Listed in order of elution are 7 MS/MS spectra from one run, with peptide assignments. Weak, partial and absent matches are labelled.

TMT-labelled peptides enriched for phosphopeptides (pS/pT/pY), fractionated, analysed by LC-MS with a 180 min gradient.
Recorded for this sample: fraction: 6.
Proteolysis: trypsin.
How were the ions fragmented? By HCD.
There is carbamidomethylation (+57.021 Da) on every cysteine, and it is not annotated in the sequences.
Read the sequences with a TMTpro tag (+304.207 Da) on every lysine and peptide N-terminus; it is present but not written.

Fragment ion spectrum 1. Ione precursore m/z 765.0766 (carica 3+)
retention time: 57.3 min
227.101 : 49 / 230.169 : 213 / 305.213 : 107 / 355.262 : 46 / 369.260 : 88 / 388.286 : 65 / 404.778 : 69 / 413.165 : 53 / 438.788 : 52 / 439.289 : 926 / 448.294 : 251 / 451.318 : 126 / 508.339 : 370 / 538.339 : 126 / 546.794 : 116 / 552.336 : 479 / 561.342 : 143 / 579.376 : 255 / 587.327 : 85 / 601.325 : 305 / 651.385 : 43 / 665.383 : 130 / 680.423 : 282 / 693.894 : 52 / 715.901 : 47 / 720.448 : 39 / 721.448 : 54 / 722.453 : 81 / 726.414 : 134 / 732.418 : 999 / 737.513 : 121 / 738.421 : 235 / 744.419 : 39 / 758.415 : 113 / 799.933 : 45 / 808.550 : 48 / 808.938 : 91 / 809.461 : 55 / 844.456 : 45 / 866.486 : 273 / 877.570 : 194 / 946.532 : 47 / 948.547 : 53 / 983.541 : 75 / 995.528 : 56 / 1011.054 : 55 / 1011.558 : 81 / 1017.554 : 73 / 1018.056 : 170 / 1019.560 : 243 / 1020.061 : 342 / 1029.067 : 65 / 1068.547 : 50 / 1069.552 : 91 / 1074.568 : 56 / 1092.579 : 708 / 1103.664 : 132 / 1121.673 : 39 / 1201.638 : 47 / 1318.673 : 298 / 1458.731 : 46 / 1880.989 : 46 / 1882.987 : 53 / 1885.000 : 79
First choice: KAS(+79.97)PEPEGETAGK
Confidence in the match: secure, 99%
Peak identities:
732.42 precursor-H3PO4³⁺
439.29 b(3)-H3PO4²⁺
1092.58 y(8)
552.34 b(5)-H3PO4²⁺
508.34 y(2)
601.33 b(5)²⁺
1318.67 y(10)
680.42 y(4)
866.49 y(6)
579.38 y(3)
877.57 b(3)-H3PO4
1103.66 b(5)-H3PO4
665.38 b(7)-H3PO4²⁺
451.32 y(1)
737.51 b(1)
546.79 y(8)²⁺
758.42 b(9)-H3PO4²⁺
305.21 cleaved tag
808.94 b(10)-H3PO4²⁺
369.26 b(1)²⁺
404.78 b(2)²⁺
1074.57 y(8)-H2O
995.53 y(7)
809.46 y(5)
413.17 int(EPEG)
693.89 b(8)-H3PO4²⁺
227.10 int(PE)
808.55 b(2)
1201.64 b(5)
1458.73 y(12)-H3PO4
844.46 b(11)-H3PO4²⁺

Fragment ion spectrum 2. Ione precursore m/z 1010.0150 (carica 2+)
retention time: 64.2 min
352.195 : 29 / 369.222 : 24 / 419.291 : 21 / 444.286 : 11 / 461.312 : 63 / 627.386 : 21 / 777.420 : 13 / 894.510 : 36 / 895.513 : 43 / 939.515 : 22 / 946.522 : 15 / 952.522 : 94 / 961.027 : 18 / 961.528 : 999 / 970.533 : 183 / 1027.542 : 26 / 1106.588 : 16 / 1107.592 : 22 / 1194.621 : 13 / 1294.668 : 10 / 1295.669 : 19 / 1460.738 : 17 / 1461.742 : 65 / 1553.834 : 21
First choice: RPS(+79.97)TSPDVLQGQPPR
Confidence in the match: favoured, 80%
Could also be: RPSTS(+79.97)PDVLQGQPPR (outside chance, 5%)
Localization is not certain.
Peak identities for the first candidate:
461.31 b(1)
894.51 y(8)
352.20 y(3)-NH3
1027.54 b(7)-H3PO4
369.22 y(3)
627.39 b(3)-H3PO4
961.03 precursor-H3PO4²⁺
1460.74 y(14)-H3PO4
1106.59 y(10)
1294.67 y(12)

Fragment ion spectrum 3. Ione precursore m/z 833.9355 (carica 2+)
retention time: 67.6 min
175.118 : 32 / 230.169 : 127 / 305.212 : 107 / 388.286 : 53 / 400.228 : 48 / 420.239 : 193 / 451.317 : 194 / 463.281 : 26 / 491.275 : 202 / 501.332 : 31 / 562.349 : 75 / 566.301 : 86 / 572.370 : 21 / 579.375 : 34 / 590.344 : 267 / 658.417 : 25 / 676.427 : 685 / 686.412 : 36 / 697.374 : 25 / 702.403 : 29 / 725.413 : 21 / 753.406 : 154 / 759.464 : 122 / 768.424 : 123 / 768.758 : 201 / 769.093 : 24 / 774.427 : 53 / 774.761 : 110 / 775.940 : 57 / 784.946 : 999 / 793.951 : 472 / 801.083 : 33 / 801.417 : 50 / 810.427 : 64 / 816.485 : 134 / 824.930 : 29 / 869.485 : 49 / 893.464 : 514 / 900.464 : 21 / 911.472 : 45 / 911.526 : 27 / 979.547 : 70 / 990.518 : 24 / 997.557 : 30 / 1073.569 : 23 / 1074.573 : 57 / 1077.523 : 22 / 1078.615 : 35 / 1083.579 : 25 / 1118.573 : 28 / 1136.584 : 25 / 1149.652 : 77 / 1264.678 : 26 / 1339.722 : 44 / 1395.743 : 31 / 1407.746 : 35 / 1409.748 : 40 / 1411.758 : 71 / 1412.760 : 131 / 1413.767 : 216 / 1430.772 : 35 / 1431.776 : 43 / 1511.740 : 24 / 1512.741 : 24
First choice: DAVYGT(+79.97)PQK
Confidence in the match: secure, 99%
Peak identities:
784.95 precursor-H3PO4²⁺
676.43 y(3)
893.46 b(6)-H3PO4
590.34 b(3)
491.28 b(2)
451.32 y(1)
420.24 b(1)
753.41 b(4)
816.49 y(5)-H3PO4
759.46 y(4)-H3PO4
305.21 cleaved tag
1149.65 y(8)-H3PO4
562.35 a(3)
979.55 y(6)-H3PO4
810.43 b(5)
1078.62 y(7)-H3PO4
579.38 y(2)
824.93 precursor-H2O²⁺
1118.57 b(8)-H3PO4
463.28 a(2)
658.42 y(3)-H2O
990.52 b(7)-H3PO4
1077.52 y(6)
725.41 a(4)

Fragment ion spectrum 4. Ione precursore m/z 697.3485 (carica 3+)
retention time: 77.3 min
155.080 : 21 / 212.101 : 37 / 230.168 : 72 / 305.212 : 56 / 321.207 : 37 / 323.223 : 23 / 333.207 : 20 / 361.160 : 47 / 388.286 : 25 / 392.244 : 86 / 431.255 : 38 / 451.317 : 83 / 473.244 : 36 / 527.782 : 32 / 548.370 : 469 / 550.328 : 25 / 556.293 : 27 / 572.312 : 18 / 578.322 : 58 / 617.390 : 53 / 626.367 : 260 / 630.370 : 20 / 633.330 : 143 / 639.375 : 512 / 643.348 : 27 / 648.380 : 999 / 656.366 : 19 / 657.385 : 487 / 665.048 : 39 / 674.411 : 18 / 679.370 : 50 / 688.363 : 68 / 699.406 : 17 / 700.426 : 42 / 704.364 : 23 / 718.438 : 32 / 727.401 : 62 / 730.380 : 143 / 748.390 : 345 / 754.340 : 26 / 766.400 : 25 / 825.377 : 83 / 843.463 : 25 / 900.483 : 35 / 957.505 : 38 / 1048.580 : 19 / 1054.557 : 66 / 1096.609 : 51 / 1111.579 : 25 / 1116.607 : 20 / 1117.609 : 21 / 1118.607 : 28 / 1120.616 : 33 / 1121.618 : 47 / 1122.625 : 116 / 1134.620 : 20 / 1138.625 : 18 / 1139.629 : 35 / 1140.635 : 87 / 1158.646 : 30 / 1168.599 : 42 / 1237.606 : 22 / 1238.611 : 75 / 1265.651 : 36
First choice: GS(+79.97)PAGAPGGPGGLSAVGSGPR
Confidence in the match: secure, 99%
Peak identities:
730.38 y(8)
633.33 y(15)²⁺
825.38 b(6)
1054.56 y(12)
727.40 b(6)-H3PO4
305.21 cleaved tag
1168.60 y(14)
431.26 b(2)-H3PO4
957.51 y(11)
473.24 y(5)
1265.65 y(15)
900.48 y(10)
527.78 y(12)²⁺
643.35 y(7)
556.29 y(13)²⁺
754.34 b(5)
1111.58 y(13)
843.46 y(9)
656.37 b(5)-H3PO4
572.31 y(6)

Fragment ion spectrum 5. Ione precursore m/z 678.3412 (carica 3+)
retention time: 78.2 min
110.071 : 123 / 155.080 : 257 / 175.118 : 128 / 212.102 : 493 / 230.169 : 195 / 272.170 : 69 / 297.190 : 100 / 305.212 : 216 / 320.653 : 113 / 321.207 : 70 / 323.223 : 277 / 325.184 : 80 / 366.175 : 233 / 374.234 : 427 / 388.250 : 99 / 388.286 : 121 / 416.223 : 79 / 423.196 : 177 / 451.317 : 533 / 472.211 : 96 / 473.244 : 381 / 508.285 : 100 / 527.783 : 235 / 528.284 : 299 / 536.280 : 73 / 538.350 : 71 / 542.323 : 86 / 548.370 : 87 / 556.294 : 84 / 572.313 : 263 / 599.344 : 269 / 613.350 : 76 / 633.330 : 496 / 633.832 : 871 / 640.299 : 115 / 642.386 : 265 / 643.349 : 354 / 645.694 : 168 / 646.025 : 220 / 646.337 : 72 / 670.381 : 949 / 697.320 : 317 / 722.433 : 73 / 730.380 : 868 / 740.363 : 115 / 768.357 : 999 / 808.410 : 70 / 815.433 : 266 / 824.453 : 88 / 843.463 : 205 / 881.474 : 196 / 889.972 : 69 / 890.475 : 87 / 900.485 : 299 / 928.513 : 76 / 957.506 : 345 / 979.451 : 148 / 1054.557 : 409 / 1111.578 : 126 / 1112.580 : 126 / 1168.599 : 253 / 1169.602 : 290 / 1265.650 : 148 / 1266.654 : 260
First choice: S(+79.97)PAGAPGGPGGLSAVGSGPR
Confidence in the match: secure, 99%
Peak identities:
768.36 b(5)
670.38 b(5)-H3PO4
730.38 y(8)
633.33 y(15)²⁺
212.10 int(PGG)
1054.56 y(12)
473.24 y(5)
643.35 y(7)
957.51 y(11)
697.32 b(4)
528.28 y(12)²⁺ isotope
900.49 y(10)
1169.60 y(14) isotope
599.34 b(4)-H3PO4
572.31 y(6)
155.08 int(PG)
1168.60 y(14)
527.78 y(12)²⁺
366.18 int(PGGPG)
305.21 cleaved tag
843.46 y(9)
881.47 b(8)-H3PO4
423.20 int(PGGPGG)
1265.65 y(15)
979.45 b(8)
175.12 y(1)
1112.58 y(13) isotope
1111.58 y(13)
640.30 b(3)
740.36 a(5)
472.21 b(1)
824.45 b(7)-H3PO4
542.32 b(3)-H3PO4
556.29 y(13)²⁺
325.18 int(PGGL)
416.22 y(4)
272.17 y(2)

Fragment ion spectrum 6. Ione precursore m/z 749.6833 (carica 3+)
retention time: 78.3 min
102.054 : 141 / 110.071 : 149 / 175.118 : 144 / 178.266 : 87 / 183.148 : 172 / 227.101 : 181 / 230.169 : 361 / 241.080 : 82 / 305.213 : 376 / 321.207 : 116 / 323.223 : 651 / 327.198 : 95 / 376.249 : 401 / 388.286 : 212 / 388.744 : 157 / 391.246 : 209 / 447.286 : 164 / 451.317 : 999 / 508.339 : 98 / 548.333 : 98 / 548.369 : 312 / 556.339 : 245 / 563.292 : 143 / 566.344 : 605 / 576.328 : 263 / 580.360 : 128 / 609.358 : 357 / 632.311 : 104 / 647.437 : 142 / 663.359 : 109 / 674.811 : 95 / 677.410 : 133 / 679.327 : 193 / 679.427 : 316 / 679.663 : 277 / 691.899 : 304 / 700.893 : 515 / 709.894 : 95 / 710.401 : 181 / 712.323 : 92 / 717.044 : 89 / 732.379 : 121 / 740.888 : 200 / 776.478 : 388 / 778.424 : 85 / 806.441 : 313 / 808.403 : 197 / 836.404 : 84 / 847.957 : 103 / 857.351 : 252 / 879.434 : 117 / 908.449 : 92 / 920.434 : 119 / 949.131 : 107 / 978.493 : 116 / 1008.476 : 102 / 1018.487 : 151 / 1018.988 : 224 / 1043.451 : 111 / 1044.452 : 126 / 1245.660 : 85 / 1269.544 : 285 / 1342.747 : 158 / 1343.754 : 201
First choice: APT(+79.97)PGVAPESVGSSYQCR
Confidence in the match: probable, 85%
Peak identities:
376.25 b(1)
305.21 cleaved tag
1269.54 y(11)
857.35 y(7)
556.34 b(3)-H3PO4
175.12 y(1)
102.05 immonium E
1044.45 y(9) isotope
978.49 b(7)
1043.45 y(9)

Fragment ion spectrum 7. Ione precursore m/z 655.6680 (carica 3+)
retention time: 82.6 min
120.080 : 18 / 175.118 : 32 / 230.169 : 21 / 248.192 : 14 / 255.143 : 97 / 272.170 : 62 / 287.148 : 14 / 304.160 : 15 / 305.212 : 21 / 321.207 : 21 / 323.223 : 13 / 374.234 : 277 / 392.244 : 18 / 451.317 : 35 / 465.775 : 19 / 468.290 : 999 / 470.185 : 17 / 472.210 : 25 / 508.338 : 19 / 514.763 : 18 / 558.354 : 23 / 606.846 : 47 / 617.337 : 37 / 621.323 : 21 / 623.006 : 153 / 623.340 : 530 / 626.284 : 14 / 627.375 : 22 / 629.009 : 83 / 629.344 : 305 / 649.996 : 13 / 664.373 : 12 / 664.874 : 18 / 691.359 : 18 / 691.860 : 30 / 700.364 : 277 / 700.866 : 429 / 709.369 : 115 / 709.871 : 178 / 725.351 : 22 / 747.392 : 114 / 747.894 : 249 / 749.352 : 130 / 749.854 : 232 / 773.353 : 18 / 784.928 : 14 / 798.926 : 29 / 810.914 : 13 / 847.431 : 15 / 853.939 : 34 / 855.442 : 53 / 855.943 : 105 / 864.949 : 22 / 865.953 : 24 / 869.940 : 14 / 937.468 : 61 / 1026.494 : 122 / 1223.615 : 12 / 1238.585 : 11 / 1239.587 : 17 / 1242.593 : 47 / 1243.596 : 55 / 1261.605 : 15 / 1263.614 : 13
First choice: S(+79.97)PGVFRPEQDPVPR
Confidence in the match: secure, 99%
Peak identities:
468.29 y(4)
700.87 b(10)-H3PO4²⁺ isotope
700.36 b(10)-H3PO4²⁺
749.85 b(10)²⁺ isotope
623.01 precursor-H3PO4³⁺
749.35 b(10)²⁺
747.39 y(13)²⁺
255.14 y(2)-NH3
272.17 y(2)
937.47 y(8)
175.12 y(1)
472.21 b(1)
627.38 b(4)-H3PO4
725.35 b(4)
305.21 cleaved tag
465.78 b(6)-H3PO4²⁺
120.08 immonium F
514.76 b(6)²⁺
470.19 int(PEQD)
626.28 b(3)
650.00 precursor-NH3³⁺
1223.62 y(10)-NH3